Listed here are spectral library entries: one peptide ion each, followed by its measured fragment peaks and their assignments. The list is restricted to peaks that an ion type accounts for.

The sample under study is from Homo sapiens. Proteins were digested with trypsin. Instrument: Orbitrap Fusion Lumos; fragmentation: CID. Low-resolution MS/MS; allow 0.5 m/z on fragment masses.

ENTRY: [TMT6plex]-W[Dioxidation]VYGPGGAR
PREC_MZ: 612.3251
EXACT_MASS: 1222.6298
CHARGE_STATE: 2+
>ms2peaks
440.23,7 y_5-NH3
448.25,71 b_1
457.26,6 y_5
497.27,10 y_6-NH3
514.29,17 y_6
547.31,35 b_2
603.36,62 precursor-H2O++
677.36,45 y_7
678.32,5 y_7 isotope
682.32,6 a_3
710.36,29 b_3
767.36,26 b_4
776.36,100 y_8
777.47,6 y_8 isotope
921.43,5 b_6
978.51,9 b_7
1049.51,17 b_8
Confidence in the match: strong, 90%

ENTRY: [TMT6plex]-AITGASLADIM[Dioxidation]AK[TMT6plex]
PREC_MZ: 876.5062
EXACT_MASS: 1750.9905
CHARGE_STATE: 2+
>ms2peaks
273.23,6 a_1
301.15,18 b_1
376.28,13 y_1
386.28,9 a_2
414.28,23 b_2
447.35,9 y_2
515.35,18 b_3
572.29,16 b_4
610.33,20 y_3
615.34,9 a_5
643.39,30 b_5
702.40,5 a_6
712.32,8 b_6-H2O
723.42,98 y_4
724.42,8 y_4 isotope
730.36,27 b_6
731.40,3 b_6 isotope
825.38,20 b_7-H2O
838.39,36 y_5
839.49,5 y_5 isotope
843.48,16 b_7
867.49,23 precursor-H2O++
909.46,42 y_6
910.50,4 y_6 isotope
914.49,18 b_8
1022.50,25 y_7
1029.50,100 b_9
1030.53,12 b_9 isotope
1109.58,39 y_8
1110.62,6 y_8 isotope
1142.57,14 b_10
1180.56,21 y_9
1181.52,4 y_9 isotope
1237.62,42 y_10
1238.64,6 y_10 isotope
1305.57,15 b_11
1320.58,3 y_11-H2O
1338.65,70 y_11
1339.69,10 y_11 isotope
1376.62,12 b_12
1451.73,26 y_12
1452.78,4 y_12 isotope
Confidence in the match: strong, 90%

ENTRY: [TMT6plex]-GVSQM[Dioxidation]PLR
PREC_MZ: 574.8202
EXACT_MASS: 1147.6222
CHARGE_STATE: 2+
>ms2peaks
175.10,9 y_1
287.13,13 b_1
358.25,11 a_2
368.20,26 b_2-H2O or y_3-NH3
385.23,12 y_3
386.21,13 b_2
473.30,11 b_3
531.20,5 y_4-NH3
548.24,5 y_4
565.88,36 precursor-H2O++
601.28,34 b_4
602.25,2 b_4 isotope
676.34,3 y_5
736.29,8 a_5
763.42,30 y_6
764.37,100 b_5
765.48,3 b_5 isotope
862.40,9 y_7
946.51,16 a_7
974.50,45 b_7
975.41,5 b_7 isotope
Confidence in the match: strong, 90%